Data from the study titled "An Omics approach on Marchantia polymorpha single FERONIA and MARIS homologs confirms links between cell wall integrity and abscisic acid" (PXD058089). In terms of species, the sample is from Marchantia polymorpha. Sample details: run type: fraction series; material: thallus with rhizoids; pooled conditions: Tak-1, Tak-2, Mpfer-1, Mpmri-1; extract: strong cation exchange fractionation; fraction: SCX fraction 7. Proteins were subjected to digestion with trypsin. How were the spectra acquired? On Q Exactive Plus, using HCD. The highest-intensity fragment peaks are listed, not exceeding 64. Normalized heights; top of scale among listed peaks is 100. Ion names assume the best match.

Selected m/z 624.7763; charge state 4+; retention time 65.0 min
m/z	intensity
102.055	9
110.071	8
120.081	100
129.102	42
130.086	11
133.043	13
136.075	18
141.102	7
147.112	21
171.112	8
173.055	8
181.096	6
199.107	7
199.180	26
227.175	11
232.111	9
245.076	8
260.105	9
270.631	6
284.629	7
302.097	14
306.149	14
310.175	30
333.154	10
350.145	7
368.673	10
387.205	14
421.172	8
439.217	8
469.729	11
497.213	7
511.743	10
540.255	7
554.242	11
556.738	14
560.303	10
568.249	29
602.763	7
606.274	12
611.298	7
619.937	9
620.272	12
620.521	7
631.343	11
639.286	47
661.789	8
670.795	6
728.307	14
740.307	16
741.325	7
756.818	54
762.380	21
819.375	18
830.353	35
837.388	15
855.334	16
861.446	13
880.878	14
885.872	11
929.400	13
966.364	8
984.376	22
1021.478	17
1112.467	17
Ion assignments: 147.112 = y1; 310.175 = y2; 439.217 = y3; 554.242 = y4; 740.307 = y6; 855.334 = y7; 984.376 = y8; 1112.467 = y9; 556.738 = y9^2+; 606.274 = y10^2+; 670.795 = y11^2+; 728.307 = y12^2+; 756.818 = y13^2+; 830.353 = y14^2+; 880.878 = y15^2+; 929.400 = y16^2+; 619.937 = y16^3+; 568.249 = b5; 284.629 = b5^2+; 639.286 = b6; 368.673 = b7^2+; 837.388 = b8; 129.102 = y1-H2O; 130.086 = y1-NH3; 966.364 = y8-H2O; 661.789 = y11-H2O^2+; 819.375 = b8-H2O; 141.102 = a2; 540.255 = a5; 620.272 = precursor-H2O^4+; 620.521 = precursor-NH3^4+; 171.112 = int PT-CO; 173.055 = int GD; 181.096 = int PT-H2O; 199.107 = int PT; 245.076 = int DE; 302.097 = int GDE; 350.145 = int PDH; 421.172 = int TFGD; 497.213 = int PDHF; 102.055 = imm. E; 110.071 = imm. H; 120.081 = imm. F; 136.075 = imm. Y
Leading candidate: APDHFAPTFGDEVKEDGEDEYK (0.99)
Precursor mass error: -0.2 ppm
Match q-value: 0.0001
Protein: Clathrin light chain (AXG93_3661s1410, A0A176VMV7)
Order not fixed by the main ion series: A1-F5, G17-E18